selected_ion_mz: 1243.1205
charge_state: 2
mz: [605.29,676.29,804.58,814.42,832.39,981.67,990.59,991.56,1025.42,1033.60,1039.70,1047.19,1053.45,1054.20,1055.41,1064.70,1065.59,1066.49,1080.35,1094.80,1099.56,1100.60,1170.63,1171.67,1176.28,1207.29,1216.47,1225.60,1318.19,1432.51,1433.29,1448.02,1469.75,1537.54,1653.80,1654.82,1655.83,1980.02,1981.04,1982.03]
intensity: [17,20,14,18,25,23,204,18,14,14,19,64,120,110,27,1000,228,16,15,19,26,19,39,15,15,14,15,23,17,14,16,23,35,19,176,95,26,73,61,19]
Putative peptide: SYAALPTGAPSPSDAPVNLAFGPER
P(correct): 0.90
Error: -0.8 ppm; Explained intensity: 33%; Bond coverage: 8 of 24; Protein: Small ribosomal subunit protein uS10 domain-containing protein (CHLRE_24g755297v5, A0A2K3CN25); Taxon: Chlamydomonas reinhardtii; Precursor neutral mass: 2484.226 Da
Fragment ions: 605.29 [y5], 676.29 [y6], 814.42 [b9-H2O], 832.39 [b9], 981.67 [y20-H2O++], 990.59 [y20++], 1047.19 [y21++], 1099.56 [y10], 1100.60 [y10 M+1], 1170.63 [y11], 1171.67 [y11 M+1], 1469.75 [y14], 1653.80 [y16], 1654.82 [y16 M+1], 1980.02 [y20], 1981.04 [y20 M+1]

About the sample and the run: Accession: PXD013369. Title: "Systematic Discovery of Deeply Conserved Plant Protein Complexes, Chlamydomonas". Sample species: Chlamydomonas reinhardtii. Sample details: run type: fraction series; strain: UTEX 2337 (cell wall-less); material: whole cells; extract: nuclear extract (CelLytic PN kit); method: size exclusion fractionation (BioSep-SEC-s4000), Orbitrap Fusion; fraction: 14. The peptides result from digestion with trypsin. Low-resolution MS/MS; allow 0.5 m/z on fragment masses.